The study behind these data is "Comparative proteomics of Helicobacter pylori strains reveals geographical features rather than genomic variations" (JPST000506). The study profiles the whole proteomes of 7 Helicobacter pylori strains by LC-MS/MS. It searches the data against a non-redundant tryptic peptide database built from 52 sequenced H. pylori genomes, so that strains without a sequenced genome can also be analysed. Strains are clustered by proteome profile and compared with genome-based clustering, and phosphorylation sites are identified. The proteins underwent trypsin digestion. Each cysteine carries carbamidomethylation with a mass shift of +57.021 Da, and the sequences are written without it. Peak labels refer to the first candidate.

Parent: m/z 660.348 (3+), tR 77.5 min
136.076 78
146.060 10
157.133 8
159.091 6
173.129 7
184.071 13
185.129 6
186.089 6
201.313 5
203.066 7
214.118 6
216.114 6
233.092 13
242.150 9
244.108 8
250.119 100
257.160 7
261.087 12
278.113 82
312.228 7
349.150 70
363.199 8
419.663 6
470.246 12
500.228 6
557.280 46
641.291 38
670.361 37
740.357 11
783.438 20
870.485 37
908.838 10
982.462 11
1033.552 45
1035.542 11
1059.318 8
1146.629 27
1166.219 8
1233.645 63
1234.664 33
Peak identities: 136.08 Imm-Y, 157.13 internal-AL-CO, 185.13 internal-AL, 186.09 internal-GAG, 242.15 internal-ALG, 250.12 a2, 261.09 b2-NH3, 278.11 b2, 349.15 b3, 470.25 y4, 557.28 y5, 670.36 y6, 783.44 y7, 870.49 y8, 1033.55 y9, 1146.63 y10, 1233.65 y11
Top candidate: NYALGAGVSLYSLLSHASR (0.99)
Modified residues: none; Formula: C88H139N25O27; Theoretical neutral mass: 1978.0272 Da; Matched intensity: 73%; Bonds covered: 10 of 18; Residues the ladder does not order: N1-Y2, L4-V8, H16-R19
Another precursor seems to contribute: GWTVNLGGVLGGQVYDSTR, 3+, precursor 660.34. Ions: 244.11 b2, 363.20 y3, 641.29 y5, 740.36 y6, 982.46 y9